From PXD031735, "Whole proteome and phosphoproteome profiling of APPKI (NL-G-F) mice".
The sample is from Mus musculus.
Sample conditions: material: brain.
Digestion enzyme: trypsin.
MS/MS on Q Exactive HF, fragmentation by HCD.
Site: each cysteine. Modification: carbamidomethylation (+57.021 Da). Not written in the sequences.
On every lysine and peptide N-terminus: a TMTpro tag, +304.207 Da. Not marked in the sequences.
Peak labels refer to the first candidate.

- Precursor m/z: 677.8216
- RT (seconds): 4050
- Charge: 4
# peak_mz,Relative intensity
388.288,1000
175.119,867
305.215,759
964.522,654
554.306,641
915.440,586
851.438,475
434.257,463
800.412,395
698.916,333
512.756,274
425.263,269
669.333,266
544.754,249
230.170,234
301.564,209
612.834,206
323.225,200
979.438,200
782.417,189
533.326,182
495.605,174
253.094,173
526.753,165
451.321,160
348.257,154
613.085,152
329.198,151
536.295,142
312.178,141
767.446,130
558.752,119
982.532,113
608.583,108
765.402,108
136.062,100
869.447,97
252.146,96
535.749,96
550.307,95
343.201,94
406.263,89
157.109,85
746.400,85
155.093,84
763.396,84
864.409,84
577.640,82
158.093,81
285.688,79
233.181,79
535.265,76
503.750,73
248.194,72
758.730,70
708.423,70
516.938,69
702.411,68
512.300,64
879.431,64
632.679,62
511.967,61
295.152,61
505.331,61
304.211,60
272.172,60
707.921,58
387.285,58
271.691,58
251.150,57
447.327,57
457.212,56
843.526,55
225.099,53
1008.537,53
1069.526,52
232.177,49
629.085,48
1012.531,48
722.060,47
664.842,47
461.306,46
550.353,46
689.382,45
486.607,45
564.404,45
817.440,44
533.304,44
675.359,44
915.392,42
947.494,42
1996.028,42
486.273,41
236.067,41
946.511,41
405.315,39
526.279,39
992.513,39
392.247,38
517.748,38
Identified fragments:
175.119  y1 +R
312.178  y2 +H
425.263  y3 +L
554.306  y4 +E
669.333  y5 +D
782.417  y6 +L
434.257  b1 +E
533.326  b2 +V
157.109  y1-H2O
158.093  y1-NH3
295.152  y2-NH3
536.295  y4-H2O
851.438  y7-H3PO4
964.522  y8-H3PO4
698.916  y9-H3PO4++
767.446  y10-H3PO4++
864.409  b5-H3PO4
979.438  b6-H3PO4
558.752  b7-H3PO4++
406.263  a1
505.331  a2
305.215  tag ion
What it could be: {"EVS[Phospho]M[Oxidation]DDHKLS[Phospho]LDELHR": "secure, 99%"}
Chemical formula: C96[13C]14H182N26[15N]4O42P2S
Monoisotopic mass: 2707.2575 Da
Error: -0.1 ppm
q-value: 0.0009
Source protein: Sodium/potassium-transporting ATPase subunit alpha-1 (Atp1a1, Q8VDN2)
Location: 38-53
Taxon: Mus musculus